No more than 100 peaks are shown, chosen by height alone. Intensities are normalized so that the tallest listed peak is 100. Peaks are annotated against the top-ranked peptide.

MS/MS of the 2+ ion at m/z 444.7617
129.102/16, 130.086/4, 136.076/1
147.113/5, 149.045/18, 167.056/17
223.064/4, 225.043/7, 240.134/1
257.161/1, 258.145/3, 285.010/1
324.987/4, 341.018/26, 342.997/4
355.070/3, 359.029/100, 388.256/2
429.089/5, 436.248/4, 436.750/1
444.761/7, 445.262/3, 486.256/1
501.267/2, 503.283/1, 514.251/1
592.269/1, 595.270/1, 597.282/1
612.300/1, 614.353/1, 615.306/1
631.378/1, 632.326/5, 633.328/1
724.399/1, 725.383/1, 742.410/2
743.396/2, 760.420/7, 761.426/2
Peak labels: y1-H2O (129.102); y1-NH3 (130.086); y1 (147.113); b2-H2O (240.134); y2-H2O (257.161); b2 (258.145); y3 (388.256); precursor-NH3++ (436.248); precursor-NH3++ isotope (436.750); precursor++ (444.761); precursor++ isotope (445.262); y4-NH3 (486.256); b4 (501.267); y4 (503.283); b5 (614.353); y5 (631.378); b6-H2O (724.399); b6-NH3 (725.383); b6 (742.410); y6-NH3 (743.396); y6 (760.420); y6 isotope (761.426)
Candidate: KEKDIQK - 40%; or KEKDLQK - 40%
Neutral mass: 887.509 Da

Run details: The specimen is from Homo sapiens. The sample: strain: MDA-MB-231; material: cell lysate; extract: RNA pull-down with biotinylated antisense probe, on-bead tryptic digest. Proteolytic enzyme: trypsin. The fragmentation method was HCD, and the measurements were made on Orbitrap Exploris 480.